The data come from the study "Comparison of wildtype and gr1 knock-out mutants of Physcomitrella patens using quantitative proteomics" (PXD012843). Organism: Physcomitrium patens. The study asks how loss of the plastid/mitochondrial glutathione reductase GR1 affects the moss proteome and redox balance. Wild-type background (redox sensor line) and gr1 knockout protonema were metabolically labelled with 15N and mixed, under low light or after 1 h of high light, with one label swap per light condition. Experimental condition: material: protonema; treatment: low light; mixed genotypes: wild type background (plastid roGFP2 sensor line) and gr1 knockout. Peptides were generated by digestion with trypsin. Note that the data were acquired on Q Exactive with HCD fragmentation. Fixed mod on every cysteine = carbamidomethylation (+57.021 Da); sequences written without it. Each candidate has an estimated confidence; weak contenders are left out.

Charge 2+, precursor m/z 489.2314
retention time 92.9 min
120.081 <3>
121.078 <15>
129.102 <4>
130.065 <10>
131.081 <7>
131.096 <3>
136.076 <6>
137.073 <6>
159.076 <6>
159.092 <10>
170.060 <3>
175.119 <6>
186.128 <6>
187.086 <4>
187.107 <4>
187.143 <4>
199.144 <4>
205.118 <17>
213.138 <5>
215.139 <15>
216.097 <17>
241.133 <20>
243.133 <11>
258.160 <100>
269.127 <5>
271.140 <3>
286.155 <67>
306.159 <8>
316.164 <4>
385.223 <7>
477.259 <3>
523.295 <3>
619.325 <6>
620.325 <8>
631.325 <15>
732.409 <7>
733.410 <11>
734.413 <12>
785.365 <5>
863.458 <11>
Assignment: SAGMPIDMR (prob. 0.90)
Modified residues: none
Elemental formula: C39H68N12O13S2
Calculated mass: 976.4470 Da
Intensity explained: 14%
Bonds covered: 5 of 8
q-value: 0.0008
Protein's organism: Physcomitrium patens
Observed mass: 976.448 Da
Interpreted peaks: y1 = 175.119, y2 = 306.159, y5 = 631.325, y5++ = 316.164, b2 = 159.076, b3 = 216.097, a2 = 131.081